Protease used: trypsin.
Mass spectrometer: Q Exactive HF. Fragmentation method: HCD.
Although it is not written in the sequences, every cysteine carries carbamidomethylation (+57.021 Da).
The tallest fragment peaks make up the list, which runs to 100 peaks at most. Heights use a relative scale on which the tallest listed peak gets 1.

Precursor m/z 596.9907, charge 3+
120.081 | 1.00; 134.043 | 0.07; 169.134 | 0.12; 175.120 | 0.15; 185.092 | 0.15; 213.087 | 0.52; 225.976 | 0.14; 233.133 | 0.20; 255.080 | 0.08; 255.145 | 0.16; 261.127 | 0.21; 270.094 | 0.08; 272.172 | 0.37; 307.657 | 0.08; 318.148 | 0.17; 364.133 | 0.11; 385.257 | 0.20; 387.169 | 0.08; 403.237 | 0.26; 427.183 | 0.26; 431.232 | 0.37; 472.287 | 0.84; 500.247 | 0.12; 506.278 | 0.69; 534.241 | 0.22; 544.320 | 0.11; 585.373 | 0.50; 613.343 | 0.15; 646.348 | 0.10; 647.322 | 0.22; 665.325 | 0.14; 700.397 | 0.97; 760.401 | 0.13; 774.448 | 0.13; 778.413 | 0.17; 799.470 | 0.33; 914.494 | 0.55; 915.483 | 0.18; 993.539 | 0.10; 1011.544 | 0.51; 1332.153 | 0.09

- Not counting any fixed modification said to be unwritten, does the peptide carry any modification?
  Yes; oxidation on M1.

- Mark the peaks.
  120.081 (immonium F), 175.120 (y1), 185.092 (int PD-CO), 213.087 (int PD), 233.133 (a2), 255.145 (y2-NH3), 261.127 (b2), 272.172 (y2), 318.148 (b3), 385.257 (y3), 403.237 (a4), 427.183 (int PDVD), 431.232 (b4), 472.287 (y4), 506.278 (y9++), 544.320 (b5), 585.373 (y5), 613.343 (b6-H2O), 700.397 (y6), 760.401 (b7-H2O), 778.413 (b7), 799.470 (y7), 914.494 (y8), 993.539 (y9-H2O), 1011.544 (y9)

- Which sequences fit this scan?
  M[+15.9949]LGIISFPDVDLSIPR (0.99)